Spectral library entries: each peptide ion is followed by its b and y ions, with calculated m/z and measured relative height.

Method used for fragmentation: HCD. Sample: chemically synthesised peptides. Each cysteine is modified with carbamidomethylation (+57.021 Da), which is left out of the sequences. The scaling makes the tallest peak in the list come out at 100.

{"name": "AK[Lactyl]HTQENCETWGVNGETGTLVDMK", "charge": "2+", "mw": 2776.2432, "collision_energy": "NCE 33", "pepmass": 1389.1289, "x": [147.113, 272.160, 278.153, 393.180, 409.219, 492.249, 510.267, 605.333, 638.326, 706.380, 763.402, 767.368, 864.450, 881.411, 1050.514, 1164.557, 1320.646, 1506.726, 1514.633], "rel_int": [33, 21, 100, 58, 73, 48, 33, 28, 16, 13, 33, 40, 26, 14, 25, 40, 31, 16, 14], "ion": ["y1", "b2", "y2", "y3", "b3", "y4", "b4", "y5", "b5", "y6", "y7", "b6", "y8", "b7", "y10", "y11", "y13", "y14", "b12"]}

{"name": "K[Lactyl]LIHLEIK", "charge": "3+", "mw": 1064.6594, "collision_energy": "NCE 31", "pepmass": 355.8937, "x": [147.113, 195.123, 251.665, 260.197, 282.679, 314.207, 320.195, 339.221, 376.737, 389.239, 403.742, 427.292, 433.279, 460.284, 502.324, 564.350, 639.382, 677.434, 752.466, 806.477, 865.551, 919.561], "rel_int": [67, 1, 13, 75, 32, 33, 100, 13, 75, 25, 25, 25, 46, 3, 67, 35, 62, 10, 9, 25, 1, 1], "ion": ["y1", "y3++", "y4++", "y2", "b4++", "b2", "y5++", "b5++", "y6++", "y3", "b6++", "b3", "y7++", "b7++", "y4", "b4", "y5", "b5", "y6", "b6", "y7", "b7"]}

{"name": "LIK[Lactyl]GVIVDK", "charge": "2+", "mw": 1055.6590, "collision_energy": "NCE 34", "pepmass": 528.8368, "x": [147.113, 227.175, 262.140, 361.208, 415.753, 427.292, 472.295, 474.292, 484.313, 573.361, 583.381, 630.382, 696.465, 830.498, 943.582], "rel_int": [13, 16, 24, 25, 15, 9, 16, 18, 2, 6, 7, 60, 2, 100, 13], "ion": ["y1", "b2", "y2", "y3", "y7++", "b3", "y8++", "y4", "b4", "y5", "b5", "y6", "b6", "y7", "y8"]}

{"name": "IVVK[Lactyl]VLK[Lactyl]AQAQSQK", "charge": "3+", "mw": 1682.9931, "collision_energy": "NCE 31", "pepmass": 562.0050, "x": [138.089, 147.113, 213.160, 245.635, 256.676, 275.171, 281.153, 312.228, 362.203, 362.752, 380.701, 462.810, 480.759, 490.262, 498.329, 512.344, 537.301, 561.299, 597.876, 611.413, 689.358, 724.497, 760.395, 769.451, 924.613, 960.511, 995.650, 1073.595, 1172.663, 1194.746], "rel_int": [2, 42, 45, 1, 7, 9, 3, 6, 38, 1, 3, 19, 7, 28, 29, 48, 4, 88, 3, 59, 44, 29, 100, 1, 7, 28, 1, 16, 12, 1], "ion": ["y2++", "y1", "b2", "y4++", "b4++", "y2", "y5++", "b3", "y3", "b6++", "y7++", "b7++", "y8++", "y4", "b8++", "b4", "y9++", "y5", "b10++", "b5", "y6", "b6", "y7", "b13++", "b7", "y8", "b8", "y9", "y10", "b10"]}

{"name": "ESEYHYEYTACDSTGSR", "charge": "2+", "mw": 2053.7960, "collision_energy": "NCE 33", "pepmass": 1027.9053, "x": [175.119, 346.124, 507.252, 646.247, 773.815, 782.310, 809.310, 853.347, 954.395, 1117.458, 1246.500, 1409.564, 1546.623], "rel_int": [26, 17, 43, 21, 22, 12, 13, 23, 29, 58, 67, 100, 18], "ion": ["y1", "b3", "y5", "b5", "y13++", "y7", "b6", "y8", "y9", "y10", "y11", "y12", "y13"]}

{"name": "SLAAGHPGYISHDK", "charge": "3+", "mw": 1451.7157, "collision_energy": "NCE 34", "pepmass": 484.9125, "x": [147.113, 201.123, 262.140, 399.199, 458.730, 486.231, 591.289, 626.807, 819.400, 854.416, 916.452, 1110.533], "rel_int": [13, 37, 21, 13, 9, 17, 7, 24, 13, 4, 100, 5], "ion": ["y1", "b2", "y2", "y3", "y8++", "y4", "y11++", "y12++", "y7", "b9", "y8", "y10"]}

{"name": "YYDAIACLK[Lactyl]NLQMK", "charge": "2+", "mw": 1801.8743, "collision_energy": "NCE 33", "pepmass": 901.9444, "x": [147.113, 278.153, 327.134, 406.212, 442.161, 513.198, 519.296, 626.282, 633.339, 642.800, 697.319, 833.455, 946.539], "rel_int": [9, 17, 27, 13, 100, 31, 18, 5, 30, 2, 2, 25, 17], "ion": ["y1", "y2", "b2", "y3", "b3", "b4", "y4", "b5", "y5", "b10++", "b6", "y6", "y7"]}

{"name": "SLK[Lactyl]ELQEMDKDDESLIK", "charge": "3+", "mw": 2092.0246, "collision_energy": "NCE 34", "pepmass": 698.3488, "x": [147.113, 187.144, 201.123, 260.197, 322.187, 373.281, 401.239, 460.313, 474.256, 530.282, 531.769, 589.356, 597.290, 661.811, 704.383, 725.840, 782.382, 817.367, 819.409, 846.903, 946.961, 1062.531, 1193.572, 1322.614, 1450.673, 1563.757, 1633.726], "rel_int": [100, 6, 68, 60, 10, 9, 63, 26, 5, 12, 8, 22, 12, 14, 21, 28, 70, 6, 43, 84, 95, 53, 45, 50, 17, 14, 11], "ion": ["y1", "y3++", "b2", "y2", "b5++", "y3", "b3", "y4", "y8++", "b4", "y9++", "y5", "y10++", "y11++", "y6", "y12++", "y13++", "b13++", "y7", "y14++", "y15++", "y9", "y10", "y11", "y12", "y13", "b13"]}